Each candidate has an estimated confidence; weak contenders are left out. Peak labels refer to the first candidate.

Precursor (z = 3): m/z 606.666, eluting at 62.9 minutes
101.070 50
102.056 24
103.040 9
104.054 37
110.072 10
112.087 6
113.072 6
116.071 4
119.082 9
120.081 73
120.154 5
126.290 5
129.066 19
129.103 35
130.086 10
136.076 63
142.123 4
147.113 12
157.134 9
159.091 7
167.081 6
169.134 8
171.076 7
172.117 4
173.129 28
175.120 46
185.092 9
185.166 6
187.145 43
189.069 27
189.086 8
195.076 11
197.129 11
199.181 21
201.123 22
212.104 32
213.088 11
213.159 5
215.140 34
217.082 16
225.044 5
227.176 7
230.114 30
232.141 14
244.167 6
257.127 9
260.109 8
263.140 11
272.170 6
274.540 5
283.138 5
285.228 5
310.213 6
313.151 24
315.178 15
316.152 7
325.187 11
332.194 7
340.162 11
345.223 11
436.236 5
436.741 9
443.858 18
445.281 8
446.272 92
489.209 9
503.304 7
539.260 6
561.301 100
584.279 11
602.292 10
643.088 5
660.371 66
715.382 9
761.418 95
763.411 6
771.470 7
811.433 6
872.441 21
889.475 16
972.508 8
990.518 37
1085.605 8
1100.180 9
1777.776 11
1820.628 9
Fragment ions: y(1) +R = 175.120, y(2) +G = 232.141, y(3) +I = 345.223, y(4) +T = 446.272, y(5) +D = 561.301, y(6) +V = 660.371, y(7) +T = 761.418, y(8) +Q = 889.475, y(9) +T = 990.518, b(2) +MG = 189.069, b(3) +A = 260.109, b(5) +QT = 489.209, b(6) +L = 602.292, b(7) +L = 715.382, y(8)-NH3 = 872.441, y(8)-H2O 2+ = 436.236, y(9)-H2O = 972.508, y(10)-H2O = 1085.605, b(6)-H2O = 584.279, b(8)-NH3 = 811.433, int GA = 129.066, int TV-CO = 173.129, int TL-CO = 187.145, int DT-CO = 189.086, int TL-H2O = 197.129, int LL-CO = 199.181, int TV = 201.123, int QT-H2O = 212.104, int TL = 215.140, int DT = 217.082, int LL = 227.176, int QT = 230.114, int GAQ = 257.127, int TVD = 316.152, immonium Q = 101.070, immonium M = 104.054, immonium R-NH3 = 112.087
Putative peptide: MGAQTLLITQTVDTIGR
P(correct): 0.99
Elemental formula: C77H136N22O26S
Theoretical neutral mass: 1816.9717 Da
Cleavages seen: 14 of 16
Neutral mass: 1816.976 Da

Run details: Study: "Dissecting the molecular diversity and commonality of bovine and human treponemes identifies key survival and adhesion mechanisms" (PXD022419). Digestion enzyme: trypsin. MS instrument: Q Exactive.